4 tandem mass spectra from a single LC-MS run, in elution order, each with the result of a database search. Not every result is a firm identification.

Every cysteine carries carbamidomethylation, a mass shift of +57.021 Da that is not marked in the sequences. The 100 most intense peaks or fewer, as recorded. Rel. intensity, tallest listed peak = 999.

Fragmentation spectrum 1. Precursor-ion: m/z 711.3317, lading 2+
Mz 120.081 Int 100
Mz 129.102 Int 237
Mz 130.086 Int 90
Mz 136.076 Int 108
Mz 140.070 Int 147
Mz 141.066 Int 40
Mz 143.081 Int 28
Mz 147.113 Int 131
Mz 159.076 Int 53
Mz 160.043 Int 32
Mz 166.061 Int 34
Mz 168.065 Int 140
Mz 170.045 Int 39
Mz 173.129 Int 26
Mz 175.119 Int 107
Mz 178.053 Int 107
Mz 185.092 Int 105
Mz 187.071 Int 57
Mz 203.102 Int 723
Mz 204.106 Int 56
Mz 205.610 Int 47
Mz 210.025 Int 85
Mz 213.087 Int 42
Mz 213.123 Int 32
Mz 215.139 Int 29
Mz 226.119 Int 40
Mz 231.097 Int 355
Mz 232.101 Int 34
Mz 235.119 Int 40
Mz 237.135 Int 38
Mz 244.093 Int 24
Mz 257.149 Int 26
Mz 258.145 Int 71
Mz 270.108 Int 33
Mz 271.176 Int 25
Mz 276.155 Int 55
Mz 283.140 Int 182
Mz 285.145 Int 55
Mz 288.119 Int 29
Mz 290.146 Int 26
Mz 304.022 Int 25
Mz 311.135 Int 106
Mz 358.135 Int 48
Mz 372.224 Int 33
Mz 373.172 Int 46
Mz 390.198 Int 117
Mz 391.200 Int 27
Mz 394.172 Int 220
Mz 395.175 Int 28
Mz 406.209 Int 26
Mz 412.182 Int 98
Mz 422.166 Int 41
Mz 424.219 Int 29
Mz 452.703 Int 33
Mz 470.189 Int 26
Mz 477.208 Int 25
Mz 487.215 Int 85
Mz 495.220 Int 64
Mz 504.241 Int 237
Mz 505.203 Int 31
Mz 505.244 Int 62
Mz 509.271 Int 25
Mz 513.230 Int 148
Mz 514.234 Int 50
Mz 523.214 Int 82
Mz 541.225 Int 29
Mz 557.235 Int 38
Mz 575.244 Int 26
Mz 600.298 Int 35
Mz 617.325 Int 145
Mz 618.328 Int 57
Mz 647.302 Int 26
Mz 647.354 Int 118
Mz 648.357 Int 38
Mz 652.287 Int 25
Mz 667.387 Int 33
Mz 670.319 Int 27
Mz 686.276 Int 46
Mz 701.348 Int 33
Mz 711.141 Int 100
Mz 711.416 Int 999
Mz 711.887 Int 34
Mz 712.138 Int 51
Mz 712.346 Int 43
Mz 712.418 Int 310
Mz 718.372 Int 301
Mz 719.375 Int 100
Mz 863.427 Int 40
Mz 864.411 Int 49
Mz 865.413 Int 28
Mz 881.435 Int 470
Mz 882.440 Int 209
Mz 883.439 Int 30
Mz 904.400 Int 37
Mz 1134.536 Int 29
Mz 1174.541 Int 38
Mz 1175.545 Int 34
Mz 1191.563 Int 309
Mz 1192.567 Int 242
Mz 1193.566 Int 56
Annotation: 129.10 y1-H2O, 130.09 y1-NH3, 136.08 imm Y, 147.11 y1, 159.08 int EG-CO, 187.07 int EG, 203.10 a2, 204.11 a2 isotope, 213.09 b2-H2O, 215.14 int TL, 231.10 b2, 232.10 b2 isotope, 244.09 int NE, 258.15 y2-H2O, 270.11 b3-H2O, 276.16 y2, 288.12 b3, 311.14 int GD(-h2o)GV, 358.14 int NNE, 373.17 y3-NH3, 390.20 y3, 391.20 y3 isotope, 487.22 y4-NH3, 504.24 y4, 505.24 y4 isotope, 513.23 a6, 514.23 a6 isotope, 523.21 b6-H2O, 541.23 b6, 600.30 y5-NH3, 617.33 y5, 618.33 y5 isotope, 652.29 y12-NH3++, 686.28 b7-H2O, 701.35 y6-NH3, 718.37 y6, 719.38 y6 isotope, 863.43 y7-H2O, 864.41 y7-NH3, 865.41 y7-NH3 isotope, 881.44 y7, 882.44 y7 isotope, 883.44 y7 2nd isotope, 1134.54 y10, 1174.54 y11-NH3, 1175.55 y11-NH3 isotope, 1191.56 y11, 1192.57 y11 isotope, 1193.57 y11 2nd isotope
Possible identities:
1. TEGD(-h2o)GVYTLNNEK (0.85)
2. other (0.15)
Source protein: Haptoglobin (HP, P00738)

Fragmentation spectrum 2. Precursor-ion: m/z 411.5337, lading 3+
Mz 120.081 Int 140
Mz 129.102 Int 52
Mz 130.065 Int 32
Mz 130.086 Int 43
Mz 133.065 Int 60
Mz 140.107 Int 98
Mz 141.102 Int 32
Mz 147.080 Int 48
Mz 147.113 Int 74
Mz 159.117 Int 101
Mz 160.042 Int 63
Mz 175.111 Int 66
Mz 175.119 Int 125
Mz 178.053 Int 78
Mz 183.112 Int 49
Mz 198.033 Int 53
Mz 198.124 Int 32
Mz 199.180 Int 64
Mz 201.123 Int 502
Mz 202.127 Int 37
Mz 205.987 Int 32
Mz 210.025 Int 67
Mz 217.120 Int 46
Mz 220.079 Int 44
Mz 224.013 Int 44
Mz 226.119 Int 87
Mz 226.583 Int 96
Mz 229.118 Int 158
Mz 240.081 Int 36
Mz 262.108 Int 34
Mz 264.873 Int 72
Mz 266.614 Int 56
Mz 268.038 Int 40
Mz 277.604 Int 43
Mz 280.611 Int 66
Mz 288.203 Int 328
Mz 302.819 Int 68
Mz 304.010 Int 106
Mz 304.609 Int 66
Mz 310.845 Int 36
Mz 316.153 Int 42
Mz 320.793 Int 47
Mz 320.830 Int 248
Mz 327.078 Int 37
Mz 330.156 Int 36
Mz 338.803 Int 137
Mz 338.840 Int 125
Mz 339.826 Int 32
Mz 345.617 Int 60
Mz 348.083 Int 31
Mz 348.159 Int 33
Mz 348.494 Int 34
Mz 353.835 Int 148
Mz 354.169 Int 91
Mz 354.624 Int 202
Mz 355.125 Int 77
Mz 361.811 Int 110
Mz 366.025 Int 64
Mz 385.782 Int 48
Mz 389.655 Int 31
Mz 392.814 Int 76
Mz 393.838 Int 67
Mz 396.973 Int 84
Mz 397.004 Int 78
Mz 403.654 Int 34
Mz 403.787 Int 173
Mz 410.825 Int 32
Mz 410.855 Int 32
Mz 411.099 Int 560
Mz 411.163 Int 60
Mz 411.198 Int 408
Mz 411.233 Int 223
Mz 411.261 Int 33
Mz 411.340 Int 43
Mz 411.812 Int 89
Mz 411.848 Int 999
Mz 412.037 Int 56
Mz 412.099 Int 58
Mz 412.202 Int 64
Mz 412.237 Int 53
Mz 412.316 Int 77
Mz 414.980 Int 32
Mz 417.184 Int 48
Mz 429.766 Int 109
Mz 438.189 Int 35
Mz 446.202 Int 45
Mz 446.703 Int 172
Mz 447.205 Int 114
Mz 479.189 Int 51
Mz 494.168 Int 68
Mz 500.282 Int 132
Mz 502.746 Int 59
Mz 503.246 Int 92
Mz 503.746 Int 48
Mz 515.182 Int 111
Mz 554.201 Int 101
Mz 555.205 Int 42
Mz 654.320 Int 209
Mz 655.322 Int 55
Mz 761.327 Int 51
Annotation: 175.12 y1, 201.12 a2, 202.13 a2 isotope, 229.12 b2, 288.20 y2, 389.66 y6++, 446.20 y7++, 502.75 y8++
Possible identities:
1. DLLLPQPDLR + an iron(III) ion in place of three protons (+52.911 Da) (site open) (0.45)
2. other (0.55)

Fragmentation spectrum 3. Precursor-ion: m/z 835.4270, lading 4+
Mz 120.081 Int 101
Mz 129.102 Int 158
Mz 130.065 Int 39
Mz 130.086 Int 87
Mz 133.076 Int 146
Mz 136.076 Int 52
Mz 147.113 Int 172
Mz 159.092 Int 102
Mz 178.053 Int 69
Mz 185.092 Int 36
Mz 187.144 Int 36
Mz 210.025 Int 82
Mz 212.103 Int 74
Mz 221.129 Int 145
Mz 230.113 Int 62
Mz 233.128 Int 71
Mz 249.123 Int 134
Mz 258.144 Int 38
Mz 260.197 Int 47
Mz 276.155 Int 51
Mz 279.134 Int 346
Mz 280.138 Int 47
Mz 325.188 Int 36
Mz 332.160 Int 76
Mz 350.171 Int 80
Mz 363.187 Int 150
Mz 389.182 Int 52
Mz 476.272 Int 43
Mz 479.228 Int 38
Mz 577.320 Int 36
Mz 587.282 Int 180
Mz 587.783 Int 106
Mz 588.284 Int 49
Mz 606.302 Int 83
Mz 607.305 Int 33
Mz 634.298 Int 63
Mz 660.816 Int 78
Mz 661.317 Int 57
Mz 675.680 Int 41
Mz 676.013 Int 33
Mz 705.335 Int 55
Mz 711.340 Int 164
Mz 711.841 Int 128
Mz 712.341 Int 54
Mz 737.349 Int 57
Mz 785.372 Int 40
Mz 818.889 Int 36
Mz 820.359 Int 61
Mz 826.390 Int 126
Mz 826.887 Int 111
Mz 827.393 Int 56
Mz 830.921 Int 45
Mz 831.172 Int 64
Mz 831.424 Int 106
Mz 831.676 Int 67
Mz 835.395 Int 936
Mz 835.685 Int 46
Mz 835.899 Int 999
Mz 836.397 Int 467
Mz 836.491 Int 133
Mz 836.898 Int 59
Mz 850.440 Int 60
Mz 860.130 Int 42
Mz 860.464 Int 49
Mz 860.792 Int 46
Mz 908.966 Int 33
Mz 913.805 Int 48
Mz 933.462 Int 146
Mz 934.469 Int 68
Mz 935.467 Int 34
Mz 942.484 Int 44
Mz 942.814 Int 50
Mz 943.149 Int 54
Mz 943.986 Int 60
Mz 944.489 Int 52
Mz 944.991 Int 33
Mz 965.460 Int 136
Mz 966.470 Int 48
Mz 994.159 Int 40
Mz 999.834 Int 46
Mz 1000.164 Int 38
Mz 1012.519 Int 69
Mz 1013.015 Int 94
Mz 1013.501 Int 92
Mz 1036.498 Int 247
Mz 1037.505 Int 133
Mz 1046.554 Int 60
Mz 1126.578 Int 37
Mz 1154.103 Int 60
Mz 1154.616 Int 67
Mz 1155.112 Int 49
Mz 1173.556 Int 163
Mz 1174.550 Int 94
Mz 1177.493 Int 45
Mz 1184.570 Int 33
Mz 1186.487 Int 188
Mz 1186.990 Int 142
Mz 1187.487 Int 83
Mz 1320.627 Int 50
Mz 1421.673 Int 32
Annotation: none made
Possible identities: none found

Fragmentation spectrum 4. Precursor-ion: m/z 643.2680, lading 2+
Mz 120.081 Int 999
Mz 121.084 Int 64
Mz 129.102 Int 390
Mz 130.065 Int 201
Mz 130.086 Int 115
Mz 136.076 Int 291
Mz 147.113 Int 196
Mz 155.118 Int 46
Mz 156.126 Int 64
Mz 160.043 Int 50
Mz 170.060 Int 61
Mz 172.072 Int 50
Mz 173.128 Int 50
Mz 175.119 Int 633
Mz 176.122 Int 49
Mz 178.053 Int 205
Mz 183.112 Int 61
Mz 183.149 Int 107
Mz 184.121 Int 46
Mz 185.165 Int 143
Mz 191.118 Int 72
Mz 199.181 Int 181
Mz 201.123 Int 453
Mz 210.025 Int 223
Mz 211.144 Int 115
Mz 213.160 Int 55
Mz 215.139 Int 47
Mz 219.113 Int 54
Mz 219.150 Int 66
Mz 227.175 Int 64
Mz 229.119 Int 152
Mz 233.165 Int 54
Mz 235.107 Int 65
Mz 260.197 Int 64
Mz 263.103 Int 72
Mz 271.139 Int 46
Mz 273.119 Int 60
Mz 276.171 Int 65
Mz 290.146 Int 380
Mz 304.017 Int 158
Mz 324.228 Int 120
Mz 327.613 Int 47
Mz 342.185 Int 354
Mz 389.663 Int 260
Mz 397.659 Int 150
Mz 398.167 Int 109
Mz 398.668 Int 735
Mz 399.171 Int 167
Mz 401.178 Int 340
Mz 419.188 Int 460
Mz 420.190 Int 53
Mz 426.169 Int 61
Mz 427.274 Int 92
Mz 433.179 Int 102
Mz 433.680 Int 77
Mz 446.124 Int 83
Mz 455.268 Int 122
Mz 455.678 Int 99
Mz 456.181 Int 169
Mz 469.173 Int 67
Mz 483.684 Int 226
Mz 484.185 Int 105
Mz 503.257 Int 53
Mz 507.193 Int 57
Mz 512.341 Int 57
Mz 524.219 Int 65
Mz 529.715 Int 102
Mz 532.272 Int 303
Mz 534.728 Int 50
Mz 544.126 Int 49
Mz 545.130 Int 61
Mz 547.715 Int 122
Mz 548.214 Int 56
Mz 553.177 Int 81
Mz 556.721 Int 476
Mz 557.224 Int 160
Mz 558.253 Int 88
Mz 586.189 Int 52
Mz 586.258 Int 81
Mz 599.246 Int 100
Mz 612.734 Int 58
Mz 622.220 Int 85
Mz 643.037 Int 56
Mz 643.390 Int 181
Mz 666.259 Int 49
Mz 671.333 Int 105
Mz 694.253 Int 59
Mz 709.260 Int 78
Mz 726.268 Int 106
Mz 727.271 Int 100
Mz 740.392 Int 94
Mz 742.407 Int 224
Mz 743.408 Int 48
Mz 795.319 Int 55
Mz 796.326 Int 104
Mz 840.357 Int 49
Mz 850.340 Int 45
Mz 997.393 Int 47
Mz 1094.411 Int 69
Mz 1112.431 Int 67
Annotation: 120.08 imm F, 121.08 imm F isotope, 175.12 y1, 176.12 y1 isotope, 201.12 a2, 229.12 b2, 273.12 y2-NH3, 290.15 y2, 324.23 int PII, 401.18 y3-H2O, 419.19 y3, 420.19 y3 isotope, 455.68 y7++, 532.27 y4, 544.13 b4, 742.41 y6, 743.41 y6 isotope
Possible identities:
1. DLFDPIIEDR with an iron(III) ion in place of three protons (+52.911 Da); the site is not settled (0.90)
Source protein: Creatine kinase B-type (CKB, P12277)

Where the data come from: Sample from Homo sapiens. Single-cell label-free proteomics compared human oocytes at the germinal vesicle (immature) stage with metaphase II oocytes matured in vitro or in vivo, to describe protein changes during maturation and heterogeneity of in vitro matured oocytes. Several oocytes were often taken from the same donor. Sample details: material: oocyte (single cell); time: metaphase II; treatment: in vitro maturation. The protease used was trypsin. Spectra were recorded on Q Exactive HF using HCD fragmentation.